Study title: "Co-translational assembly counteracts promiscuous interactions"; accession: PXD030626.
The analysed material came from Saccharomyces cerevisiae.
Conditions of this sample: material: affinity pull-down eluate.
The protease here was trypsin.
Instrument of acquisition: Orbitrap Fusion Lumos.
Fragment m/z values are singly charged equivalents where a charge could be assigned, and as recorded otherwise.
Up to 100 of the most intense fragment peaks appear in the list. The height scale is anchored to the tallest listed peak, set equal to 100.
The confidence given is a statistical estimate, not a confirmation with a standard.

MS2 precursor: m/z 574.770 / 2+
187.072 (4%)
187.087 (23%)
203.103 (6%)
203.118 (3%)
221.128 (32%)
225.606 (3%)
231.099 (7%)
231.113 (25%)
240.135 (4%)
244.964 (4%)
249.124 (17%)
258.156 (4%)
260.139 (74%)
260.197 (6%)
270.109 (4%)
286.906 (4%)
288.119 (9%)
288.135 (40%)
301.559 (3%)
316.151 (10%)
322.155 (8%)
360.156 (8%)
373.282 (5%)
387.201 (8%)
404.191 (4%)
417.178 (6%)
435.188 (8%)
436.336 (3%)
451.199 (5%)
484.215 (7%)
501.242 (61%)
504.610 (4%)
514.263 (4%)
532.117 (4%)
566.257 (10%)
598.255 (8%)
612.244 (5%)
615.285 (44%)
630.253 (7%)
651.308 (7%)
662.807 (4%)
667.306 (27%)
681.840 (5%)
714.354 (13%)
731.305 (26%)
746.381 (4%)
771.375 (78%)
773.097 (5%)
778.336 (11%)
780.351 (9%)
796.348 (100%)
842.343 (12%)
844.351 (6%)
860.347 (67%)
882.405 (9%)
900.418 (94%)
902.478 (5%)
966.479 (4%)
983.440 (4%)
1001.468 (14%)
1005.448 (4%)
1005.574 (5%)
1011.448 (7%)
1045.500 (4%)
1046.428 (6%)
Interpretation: FTEGVNPGGDR
Reliability: 99%
PTMs: none | Elemental formula: C48H73N15O18 | Theoretical neutral mass: 1147.5258 Da | Matched intensity: 46% | Cleavages seen: 7 of 10 | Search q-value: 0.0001 | Protein match: Serine/arginine (SR)-type shuttling mRNA binding protein GBP2 (GBP2, P25555) | Protein's organism: Saccharomyces cerevisiae
Marked peaks: 900.418 (y9); 771.375 (y8); 501.242 (y5); 615.285 (y6); 221.128 (a2); 231.113 (b2-H2O); 249.124 (b2); 1001.468 (y10); 714.354 (y7); 566.257 (precursor-NH3(2+)); 288.119 (int. TEG); 882.405 (y9-H2O); 435.188 (b4); 360.156 (b3-H2O); 598.255 (y6-NH3); 484.215 (y5-NH3); 231.099 (int. TE); 417.178 (b4-H2O); 203.103 (int. TE-CO); 270.109 (int. TEG-H2O); 404.191 (y4); 187.072 (int. EG)